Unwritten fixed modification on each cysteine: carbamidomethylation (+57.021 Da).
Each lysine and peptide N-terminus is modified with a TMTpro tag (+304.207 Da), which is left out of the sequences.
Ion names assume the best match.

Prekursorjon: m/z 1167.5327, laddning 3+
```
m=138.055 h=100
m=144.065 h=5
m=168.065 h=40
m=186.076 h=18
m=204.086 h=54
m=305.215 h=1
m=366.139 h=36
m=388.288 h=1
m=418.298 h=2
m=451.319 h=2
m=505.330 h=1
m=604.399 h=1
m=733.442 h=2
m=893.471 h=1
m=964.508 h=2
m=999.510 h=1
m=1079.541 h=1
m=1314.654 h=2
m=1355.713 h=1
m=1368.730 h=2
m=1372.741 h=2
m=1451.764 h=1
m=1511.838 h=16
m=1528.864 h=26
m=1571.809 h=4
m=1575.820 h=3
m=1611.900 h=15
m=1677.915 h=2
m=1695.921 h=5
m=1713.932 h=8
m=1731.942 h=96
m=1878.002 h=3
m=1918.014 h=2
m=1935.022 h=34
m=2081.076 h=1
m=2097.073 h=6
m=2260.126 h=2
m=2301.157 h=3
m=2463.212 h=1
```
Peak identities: {"451.319": "y1", "418.298": "b1", "505.330": "b2", "604.399": "b3", "733.442": "b4", "893.471": "b5", "964.508": "b6", "138.055": "HexNAc fragment oxonium", "144.065": "HexNAc fragment oxonium", "168.065": "HexNAc-2H2O oxonium", "186.076": "HexNAc-H2O oxonium", "204.086": "HexNAc oxonium", "366.139": "HexHexNAc oxonium", "1528.864": "Y0", "1731.942": "Y1", "1878.002": "Y1+Fuc", "1935.022": "Y2", "2081.076": "Y2+Fuc", "2097.073": "Y3", "305.215": "intact tag"}
Best match: LSVECAN[Glycan:HexNAc5Hex5Fuc1]K
How sure: 0.90
Modified residues: an N-glycan of composition HexNAc5Hex5Fuc1 on N7 | Calculated mass: 3499.5765 Da | Error: -0.1 ppm | Cleavages seen: 7 of 7 | Protein match: Synaptophysin (Syp, P07825) | Residues: 47-54 | Species: Rattus norvegicus | Measured neutral mass: 3499.576 Da | Order not fixed by the main ion series: none

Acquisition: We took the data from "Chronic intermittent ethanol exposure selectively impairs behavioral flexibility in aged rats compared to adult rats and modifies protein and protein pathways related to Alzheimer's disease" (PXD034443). Material from Rattus norvegicus was analysed. Experimental condition: material: hippocampus; time: aged (70 weeks old at start); tmt mix: ethanol gavage and water gavage rats; fraction: 3. Cleaved with trypsin. The mass spectrometer used for acquisition was Q Exactive HF.